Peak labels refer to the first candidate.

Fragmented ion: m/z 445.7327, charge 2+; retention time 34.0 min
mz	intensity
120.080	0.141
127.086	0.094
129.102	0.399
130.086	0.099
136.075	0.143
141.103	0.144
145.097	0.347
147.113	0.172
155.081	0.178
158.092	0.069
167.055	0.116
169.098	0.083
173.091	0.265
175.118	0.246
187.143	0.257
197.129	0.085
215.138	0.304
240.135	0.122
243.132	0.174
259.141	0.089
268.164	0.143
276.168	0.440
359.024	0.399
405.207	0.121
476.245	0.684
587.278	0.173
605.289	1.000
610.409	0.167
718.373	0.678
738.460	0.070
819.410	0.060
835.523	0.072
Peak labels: 175.118 = y1, 276.168 = y2, 405.207 = y3, 476.245 = y4, 605.289 = y5, 718.373 = y6, 819.410 = y7, 173.091 = b2, 158.092 = y1-NH3, 259.141 = y2-NH3, 587.278 = y5-H2O, 155.081 = b2-H2O, 268.164 = b3-H2O, 145.097 = a2, 187.143 = TL-CO internal, 197.129 = TL-H2O internal, 215.138 = TL internal, 243.132 = LE internal
Proposed peptide: ATLEAETR
Match confidence: very high
Other contenders: none
Modifications: none
Monoisotopic mass: 889.4505 Da
Source protein: Desmoplakin (Dsp, F1LMV6)
Residues: 1848-1855
Taxon: Rattus norvegicus
Precursor neutral mass: 889.451 Da
Order taken from the database: none

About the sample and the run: The sample derives from Rattus norvegicus. Cleaved with trypsin. Measurements were performed with Q Exactive as the instrument.